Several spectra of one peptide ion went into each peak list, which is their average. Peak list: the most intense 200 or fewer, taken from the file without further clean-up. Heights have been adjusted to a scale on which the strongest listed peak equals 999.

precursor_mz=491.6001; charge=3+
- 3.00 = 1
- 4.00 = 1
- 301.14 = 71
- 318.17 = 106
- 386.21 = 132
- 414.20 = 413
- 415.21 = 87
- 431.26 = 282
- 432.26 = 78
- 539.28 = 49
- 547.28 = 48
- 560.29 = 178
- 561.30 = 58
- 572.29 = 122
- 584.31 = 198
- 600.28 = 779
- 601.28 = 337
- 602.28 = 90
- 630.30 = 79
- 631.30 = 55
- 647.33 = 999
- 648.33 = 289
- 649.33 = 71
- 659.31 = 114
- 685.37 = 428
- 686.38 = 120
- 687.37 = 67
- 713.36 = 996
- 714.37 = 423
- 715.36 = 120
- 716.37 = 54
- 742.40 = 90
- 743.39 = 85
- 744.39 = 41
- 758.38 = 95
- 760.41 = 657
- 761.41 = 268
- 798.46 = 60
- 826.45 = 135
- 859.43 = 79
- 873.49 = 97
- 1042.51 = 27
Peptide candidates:
- RQEWLLSELNGK | near certain, 99%
Modifications: none
Theoretical neutral mass: 1471.7783 Da
Intensity explained: 93%
Cleavages seen: 7 of 11
Source protein: Phosphoenolpyruvate carboxylase 2 (PEP4, P51059)
Residues: 482-493
Taxon: Zea mays
Explained peaks: 647.33 y6, 713.36 b5, 600.28 b4, 760.41 y7, 685.37 a5, 714.37 b5 M+1, 414.20 b3, 601.28 b4 M+1, 648.33 y6 M+1, 431.26 y4, 761.41 y7 M+1, 560.29 y5, 826.45 b6, 386.21 a3, 572.29 a4, 686.38 a5 M+1, 715.36 b5 M+2, 318.17 y3, 873.49 y8, 602.28 b4 M+2, 742.40 y7-H2O, 415.21 b3 M+1, 743.39 y7-H2O M+1, 630.30 y6-NH3, 432.26 y4 M+1, 301.14 y3-NH3, 649.33 y6 M+2, 687.37 a5 M+2, 798.46 a6, 561.30 y5 M+1, 631.30 y6-NH3 M+1, 716.37 b5 M+3, 744.39 y7-H2O M+2, 1042.51 b8

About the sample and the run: Sample origin: Zea mays. Ions fragmented via CID.